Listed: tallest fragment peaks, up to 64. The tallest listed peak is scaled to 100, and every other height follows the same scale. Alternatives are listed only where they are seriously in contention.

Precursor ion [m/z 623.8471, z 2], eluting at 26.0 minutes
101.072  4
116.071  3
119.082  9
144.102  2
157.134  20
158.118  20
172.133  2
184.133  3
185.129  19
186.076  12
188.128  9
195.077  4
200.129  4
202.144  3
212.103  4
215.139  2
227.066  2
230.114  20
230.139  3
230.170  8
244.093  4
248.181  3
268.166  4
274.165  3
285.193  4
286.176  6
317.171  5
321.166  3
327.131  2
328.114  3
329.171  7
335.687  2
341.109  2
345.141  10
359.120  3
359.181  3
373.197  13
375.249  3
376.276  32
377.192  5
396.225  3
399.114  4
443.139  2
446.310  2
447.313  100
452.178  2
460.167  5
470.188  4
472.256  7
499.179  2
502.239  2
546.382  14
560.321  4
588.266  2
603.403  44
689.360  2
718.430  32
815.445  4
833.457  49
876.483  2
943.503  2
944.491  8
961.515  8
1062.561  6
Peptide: ALTQDDGVAK(+229.16)
Est. probability: 0.99
Modified residues: a TMT 6/10/11-plex tag on K10
Cleavages seen: 8 of 9
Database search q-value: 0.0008
From protein: Complement C3 (C3, P01027)
Position in protein: 399-408
Neutral mass: 1245.680 Da
Order taken from the database: A1-L2
Fragment annotation:
- 447.31: y2
- 833.46: y6
- 603.40: y4
- 376.28: y1
- 718.43: y5
- 230.11: int(TQ)
- 157.13: a2
- 185.13: b2
- 546.38: y3
- 345.14: int(TQD)
- 944.49: y7-NH3
- 961.52: y7
- 230.17: whole tag
- 472.26: y7-H2O++
- 286.18: b3
- 1062.56: y8
- 460.17: int(TQDD)
- 268.17: b3-H2O
- 101.07: imm(Q)
- 244.09: int(QD)
- 815.45: y6-H2O
- 212.10: int(TQ-H2O)
- 359.12: int(QDD)
- 396.23: b4-H2O
- 943.50: y7-H2O
- 327.13: int(TQD-H2O)
- 215.14: int(LT)

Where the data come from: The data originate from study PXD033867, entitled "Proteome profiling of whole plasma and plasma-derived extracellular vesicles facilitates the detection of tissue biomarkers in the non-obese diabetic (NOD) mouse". Sample: Mus musculus. Plasma from pre-diabetic NOD mice (a type 1 diabetes model) was profiled as whole depleted plasma and as plasma-derived extracellular vesicle fractions. The aim was to test whether parallel analysis increases proteome depth and helps find tissue-enriched proteins. Sample details: strain: NOD; fraction: HiRIEF fraction 01. The peptides result from digestion with trypsin. The instrument was Q Exactive HF, and the fragmentation method was HCD.